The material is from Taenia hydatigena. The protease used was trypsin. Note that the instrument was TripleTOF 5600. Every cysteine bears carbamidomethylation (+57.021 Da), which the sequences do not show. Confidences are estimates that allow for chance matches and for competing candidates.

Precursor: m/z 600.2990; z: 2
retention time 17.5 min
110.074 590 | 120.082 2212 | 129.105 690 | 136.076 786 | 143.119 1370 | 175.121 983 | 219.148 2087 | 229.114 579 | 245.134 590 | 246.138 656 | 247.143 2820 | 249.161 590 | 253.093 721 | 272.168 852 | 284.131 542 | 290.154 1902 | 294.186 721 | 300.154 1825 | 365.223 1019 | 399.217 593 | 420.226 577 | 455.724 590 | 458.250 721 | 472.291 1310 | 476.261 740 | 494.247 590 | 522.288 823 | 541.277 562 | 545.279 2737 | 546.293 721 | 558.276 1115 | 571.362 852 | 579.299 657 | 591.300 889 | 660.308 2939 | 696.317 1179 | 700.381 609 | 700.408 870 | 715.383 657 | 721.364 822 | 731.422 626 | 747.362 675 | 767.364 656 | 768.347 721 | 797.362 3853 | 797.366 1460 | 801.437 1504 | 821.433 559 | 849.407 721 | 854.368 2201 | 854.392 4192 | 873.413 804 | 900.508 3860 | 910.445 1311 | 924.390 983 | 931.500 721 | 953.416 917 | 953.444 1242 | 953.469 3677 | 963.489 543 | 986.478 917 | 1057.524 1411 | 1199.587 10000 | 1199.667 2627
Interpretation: VFVSASDEAFK
Confidence in the match: 99%
Molecular formula: C55H82N12O18
Error: -3.0 ppm
Explained intensity: 23%
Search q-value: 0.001
Order taken from the database: V1-F2, S6-E8, F10-K11
Interpreted peaks: 120.082 = F immonium; 219.148 = a_2; 247.143 = b_2; 294.186 = y_2; 365.223 = y_3; 476.261 = y_4-H2O; 591.300 = prec-H2O²⁺; 696.317 = y_6; 767.364 = y_7; 854.392 = y_8; 953.469 = y_9